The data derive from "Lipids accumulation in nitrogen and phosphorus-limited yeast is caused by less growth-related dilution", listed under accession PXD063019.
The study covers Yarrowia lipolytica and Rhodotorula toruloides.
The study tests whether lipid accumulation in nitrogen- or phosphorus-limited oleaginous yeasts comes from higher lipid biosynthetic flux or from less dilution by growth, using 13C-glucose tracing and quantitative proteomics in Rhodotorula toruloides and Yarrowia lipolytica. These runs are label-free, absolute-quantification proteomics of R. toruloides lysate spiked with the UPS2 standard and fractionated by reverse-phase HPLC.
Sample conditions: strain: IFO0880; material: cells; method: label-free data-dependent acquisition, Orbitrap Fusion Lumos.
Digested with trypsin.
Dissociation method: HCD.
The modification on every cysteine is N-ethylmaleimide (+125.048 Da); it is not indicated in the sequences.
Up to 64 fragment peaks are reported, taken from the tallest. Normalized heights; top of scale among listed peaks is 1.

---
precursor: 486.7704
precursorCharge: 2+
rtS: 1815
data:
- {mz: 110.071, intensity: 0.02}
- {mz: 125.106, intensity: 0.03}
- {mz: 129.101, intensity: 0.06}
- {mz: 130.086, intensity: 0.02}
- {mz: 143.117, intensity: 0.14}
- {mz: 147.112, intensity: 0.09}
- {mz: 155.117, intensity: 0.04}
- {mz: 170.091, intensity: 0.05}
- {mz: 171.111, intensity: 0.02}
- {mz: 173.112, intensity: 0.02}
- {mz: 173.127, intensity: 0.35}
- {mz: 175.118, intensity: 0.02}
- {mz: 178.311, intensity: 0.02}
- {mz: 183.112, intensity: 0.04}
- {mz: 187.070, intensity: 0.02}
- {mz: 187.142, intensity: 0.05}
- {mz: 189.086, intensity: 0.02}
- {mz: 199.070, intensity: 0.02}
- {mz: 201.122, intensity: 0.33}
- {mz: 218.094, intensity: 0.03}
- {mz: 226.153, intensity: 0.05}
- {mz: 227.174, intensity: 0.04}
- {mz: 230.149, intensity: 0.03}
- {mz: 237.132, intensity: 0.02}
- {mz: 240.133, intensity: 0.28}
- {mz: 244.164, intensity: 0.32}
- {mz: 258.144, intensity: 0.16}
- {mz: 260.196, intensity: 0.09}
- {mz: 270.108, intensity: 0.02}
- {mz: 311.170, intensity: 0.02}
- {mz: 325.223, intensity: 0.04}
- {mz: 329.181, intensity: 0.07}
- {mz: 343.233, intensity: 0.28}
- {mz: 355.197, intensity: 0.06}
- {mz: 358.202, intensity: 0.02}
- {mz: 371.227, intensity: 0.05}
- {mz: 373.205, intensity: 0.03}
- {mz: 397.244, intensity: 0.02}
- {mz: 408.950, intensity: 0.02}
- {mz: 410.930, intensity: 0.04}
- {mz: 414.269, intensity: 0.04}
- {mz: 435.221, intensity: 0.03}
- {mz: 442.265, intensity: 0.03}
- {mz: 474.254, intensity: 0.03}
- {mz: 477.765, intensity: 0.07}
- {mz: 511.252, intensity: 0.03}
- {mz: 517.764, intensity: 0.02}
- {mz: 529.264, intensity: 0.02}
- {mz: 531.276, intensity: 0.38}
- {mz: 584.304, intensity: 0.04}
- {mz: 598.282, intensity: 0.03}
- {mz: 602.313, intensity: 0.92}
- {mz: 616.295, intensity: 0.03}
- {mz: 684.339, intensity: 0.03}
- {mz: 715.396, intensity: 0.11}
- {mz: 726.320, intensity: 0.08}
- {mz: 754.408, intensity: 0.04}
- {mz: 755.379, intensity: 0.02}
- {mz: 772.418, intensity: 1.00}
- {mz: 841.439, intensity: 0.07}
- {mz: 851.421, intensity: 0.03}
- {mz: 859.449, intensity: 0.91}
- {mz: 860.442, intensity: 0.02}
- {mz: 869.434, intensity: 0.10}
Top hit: LSGIAGTEPK, probability 0.99
Modifications: none
Matched intensity: 85%
Bonds covered: 9 of 9
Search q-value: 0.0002
Measured neutral mass: 971.526 Da
Termini: one end was not made by the enzyme
Explained peaks: 772.418: y8; 602.313: y6; 859.449: y9; 531.276: y5; 173.127: a2; 201.122: b2; 244.164: y2; 343.233: a4; 240.133: b3-H2O; 258.144: b3; 143.117: int GI-CO; 715.396: y7; 147.112: y1; 841.439: y9-H2O; 329.181: int SGIA; 477.765: prec-H2O(2+); 129.101: y1-H2O; 355.197: y3-H2O; 371.227: b4; 226.153: y2-H2O; 183.112: b2-H2O; 754.408: y8-H2O; 584.304: y6-H2O; 414.269: a5; 230.149: a3; 474.254: y4; 373.205: y3; 442.265: b5; 358.202: y7(2+); 171.111: int GI; 130.086: y1-NH3